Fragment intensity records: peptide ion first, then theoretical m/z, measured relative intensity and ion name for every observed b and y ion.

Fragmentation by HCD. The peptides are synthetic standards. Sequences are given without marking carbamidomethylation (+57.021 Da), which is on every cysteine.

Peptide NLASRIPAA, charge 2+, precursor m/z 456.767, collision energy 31
m/z = 161.092; height = 3.54; assignment = y2 / m/z = 228.134; height = 14.21; assignment = b2
m/z = 258.145; height = 17.96; assignment = y3 / m/z = 299.171; height = 2.76; assignment = b3
m/z = 542.305; height = 9.45; assignment = b5 / m/z = 614.362; height = 34.89; assignment = y6
m/z = 655.389; height = 4.12; assignment = b6 / m/z = 685.399; height = 100.00; assignment = y7
m/z = 798.483; height = 4.64; assignment = y8

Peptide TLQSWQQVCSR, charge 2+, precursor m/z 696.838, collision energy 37
m/z = 175.119; height = 20.08; assignment = y1 / m/z = 215.139; height = 26.32; assignment = b2
m/z = 262.151; height = 16.92; assignment = y2 / m/z = 343.198; height = 4.86; assignment = b3
m/z = 422.182; height = 37.40; assignment = y3 / m/z = 521.250; height = 32.10; assignment = y4
m/z = 649.309; height = 42.90; assignment = y5 / m/z = 777.367; height = 56.25; assignment = y6
m/z = 963.447; height = 52.00; assignment = y7 / m/z = 1050.479; height = 100.00; assignment = y8
m/z = 1178.537; height = 42.77; assignment = y9

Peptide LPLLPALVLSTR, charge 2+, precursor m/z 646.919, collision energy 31
m/z = 175.119; height = 9.71; assignment = y1 / m/z = 211.144; height = 28.64; assignment = b2
m/z = 324.228; height = 46.48; assignment = b3 / m/z = 428.766; height = 6.97; assignment = y8^2
m/z = 437.312; height = 16.94; assignment = b4 / m/z = 485.308; height = 4.16; assignment = y9^2
m/z = 575.351; height = 3.03; assignment = y5 / m/z = 590.377; height = 9.34; assignment = y11^2
m/z = 759.472; height = 3.88; assignment = y7 / m/z = 856.525; height = 100.00; assignment = y8
m/z = 969.609; height = 9.79; assignment = y9 / m/z = 1082.693; height = 8.58; assignment = y10

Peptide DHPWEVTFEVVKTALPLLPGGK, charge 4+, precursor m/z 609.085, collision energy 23
m/z = 341.218; height = 100.00; assignment = y7^2 / m/z = 358.208; height = 33.59; assignment = y4
m/z = 471.293; height = 11.32; assignment = y5 / m/z = 617.321; height = 17.79; assignment = b16^3
m/z = 646.919; height = 14.43; assignment = y13^2 / m/z = 681.429; height = 51.71; assignment = y7
m/z = 711.440; height = 13.04; assignment = y14^2 / m/z = 764.336; height = 9.53; assignment = b6
m/z = 784.974; height = 8.81; assignment = y15^2 / m/z = 820.409; height = 46.04; assignment = b14^2
m/z = 865.384; height = 8.44; assignment = b7 / m/z = 876.951; height = 54.20; assignment = b15^2
m/z = 982.020; height = 18.43; assignment = b17^2 / m/z = 1240.563; height = 8.87; assignment = b10
m/z = 1339.632; height = 13.31; assignment = b11